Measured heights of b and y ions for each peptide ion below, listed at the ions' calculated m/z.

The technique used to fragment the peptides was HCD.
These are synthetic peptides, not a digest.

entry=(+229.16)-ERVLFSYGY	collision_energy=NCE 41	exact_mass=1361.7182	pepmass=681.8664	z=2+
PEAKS
182.081;999 = y1, 239.103;754 = y2, 481.287;632 = b6 2+, 961.567;387 = b6,
437.771;367 = b5 2+, 515.314;347 = b2, 727.466;285 = b4, 364.237;265 = b4 2+,
874.535;265 = b5, 359.213;224 = b1, 591.329;204 = b8 2+, 1004.520;163 = y8,
562.819;143 = b7 2+, 614.382;143 = b3, 402.166;82 = y3, 1124.630;82 = b7,
1181.652;82 = b8

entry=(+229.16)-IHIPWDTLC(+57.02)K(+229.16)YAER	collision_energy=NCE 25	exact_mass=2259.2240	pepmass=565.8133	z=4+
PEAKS
556.619;999 = y11 3+, 834.424;440 = y11 2+, 593.397;430 = b3, 480.313;320 = b2,
692.858;200 = y9 2+, 785.898;140 = y10 2+, 297.202;80 = b3 2+, 635.345;70 = y8 2+,
240.660;50 = b2 2+, 594.313;40 = y12 3+, 345.729;30 = b4 2+, 496.282;30 = b6 2+,
528.279;30 = y6 2+, 343.254;20 = b1, 438.768;20 = b5 2+, 584.821;20 = y7 2+,
175.119;10 = y1

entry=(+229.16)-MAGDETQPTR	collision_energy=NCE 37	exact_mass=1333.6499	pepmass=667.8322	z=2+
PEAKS
604.296;999 = b4, 731.368;940 = y6, 175.119;823 = y1, 962.445;705 = b7,
733.339;588 = b5, 361.211;529 = b1, 974.454;529 = y9, 602.326;470 = y5,
834.386;470 = b6, 373.219;294 = y3, 432.248;235 = b2, 903.417;235 = y8,
501.278;118 = y4

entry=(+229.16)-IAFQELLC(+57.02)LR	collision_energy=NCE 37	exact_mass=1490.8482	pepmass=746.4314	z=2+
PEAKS
1149.609;999 = y9, 818.461;699 = b5, 343.254;639 = b1, 931.545;609 = b6,
414.291;460 = b2, 175.119;450 = y1, 1078.571;370 = y8, 674.402;320 = y5,
1044.629;260 = b7, 689.418;250 = b4, 561.360;230 = b3, 803.444;140 = y6,
1204.660;130 = b8, 288.203;100 = y2, 448.234;90 = y3

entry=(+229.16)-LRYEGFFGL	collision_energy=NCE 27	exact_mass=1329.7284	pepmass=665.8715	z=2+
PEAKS
571.813;999 = b7 2+, 600.324;809 = b8 2+, 396.234;500 = b4 2+, 189.123;370 = y2,
336.192;280 = y3, 498.279;260 = b6 2+, 995.551;190 = b6, 132.102;120 = y1,
1142.620;120 = b7, 424.745;80 = b5 2+, 791.461;60 = b4, 343.254;50 = b1,
499.355;50 = b2, 848.483;30 = b5, 988.489;30 = y8, 483.260;20 = y4,
540.282;20 = y5, 662.419;20 = b3

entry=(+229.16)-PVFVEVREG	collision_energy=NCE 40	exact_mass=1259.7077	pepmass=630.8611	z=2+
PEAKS
460.251;999 = y4, 573.360;799 = b3, 801.471;569 = b5, 426.291;460 = b2,
672.428;400 = b4, 361.183;170 = y3, 835.431;170 = y7, 528.824;120 = b7 2+,
900.539;110 = b6, 934.499;110 = y8, 688.362;90 = y6, 589.294;80 = y5

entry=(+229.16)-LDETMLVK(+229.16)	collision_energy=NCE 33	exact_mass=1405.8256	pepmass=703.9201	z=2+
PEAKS
458.281;999 = b2, 376.276;989 = y1, 932.496;789 = b6, 1031.564;589 = b7,
949.559;559 = y6, 819.412;539 = b5, 475.344;500 = y2, 1064.586;500 = y7,
343.254;470 = b1, 587.324;470 = b3, 588.428;400 = y3, 688.371;380 = b4,
820.516;380 = y5, 719.469;340 = y4

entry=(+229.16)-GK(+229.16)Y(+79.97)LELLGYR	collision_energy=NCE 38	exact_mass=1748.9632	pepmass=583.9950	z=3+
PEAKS
175.119;999 = y1, 565.307;909 = b5 2+, 621.849;539 = b6 2+, 788.433;430 = b9 2+,
395.204;380 = y3, 621.372;310 = y5, 508.288;270 = y4, 706.901;220 = b8 2+,
678.391;180 = b7 2+, 750.414;160 = y6, 500.785;150 = b4 2+, 322.728;100 = b2 2+,
444.243;100 = b3 2+, 287.192;90 = b1, 338.182;80 = y2, 863.499;60 = y7,
1129.606;30 = b5

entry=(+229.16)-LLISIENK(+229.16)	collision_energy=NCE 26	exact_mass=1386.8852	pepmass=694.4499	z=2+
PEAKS
819.477;999 = y5, 456.338;779 = b2, 569.422;779 = b3, 343.254;659 = b1,
932.561;619 = y6, 1045.646;500 = y7, 619.361;380 = y3, 490.319;370 = y2,
898.581;280 = b6, 656.454;260 = b4, 769.539;200 = b5, 732.445;190 = y4,
376.276;140 = y1, 1012.624;100 = b7

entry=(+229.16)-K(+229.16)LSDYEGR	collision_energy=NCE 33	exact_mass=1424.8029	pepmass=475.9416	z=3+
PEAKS
451.789;999 = b4 2+, 597.842;899 = b6 2+, 232.140;629 = y2, 524.246;390 = y4,
626.353;260 = b7 2+, 533.321;250 = b5 2+, 175.119;130 = y1, 294.218;110 = b1 2+,
350.760;100 = b2 2+, 726.305;90 = y6, 839.389;70 = y7, 394.276;50 = b3 2+,
587.428;30 = b1, 639.273;30 = y5

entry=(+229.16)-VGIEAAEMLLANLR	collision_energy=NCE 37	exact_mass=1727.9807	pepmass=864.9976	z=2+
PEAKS
1400.757;999 = y13, 1030.544;909 = b8, 899.504;879 = b7, 329.239;809 = b1,
386.260;659 = b2, 628.387;599 = b4, 1101.609;589 = y10, 175.119;569 = y1,
1230.651;529 = y11, 499.344;480 = b3, 1143.628;450 = b9, 699.424;440 = b5,
830.492;420 = y7, 770.461;310 = b6, 1256.712;180 = b10, 473.283;170 = y4,
959.534;170 = y8, 288.203;140 = y2, 586.367;140 = y5, 1343.735;140 = y12,
402.246;100 = y3, 1327.749;100 = b11, 1441.792;80 = b12

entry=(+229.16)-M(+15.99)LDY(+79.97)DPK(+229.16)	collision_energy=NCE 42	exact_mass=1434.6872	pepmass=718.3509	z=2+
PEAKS
473.328;999 = y2, 376.276;110 = y1, 377.206;50 = b1, 588.355;10 = y3,
605.317;10 = b3, 831.385;10 = y4

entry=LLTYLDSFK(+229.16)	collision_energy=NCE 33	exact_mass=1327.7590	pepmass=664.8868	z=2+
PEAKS
725.403;999 = y4, 376.276;894 = y1, 838.487;596 = y5, 610.376;561 = y3,
227.175;333 = b2, 523.344;280 = y2, 328.223;245 = b3, 1001.551;245 = y6,
1102.598;210 = y7, 491.286;140 = b4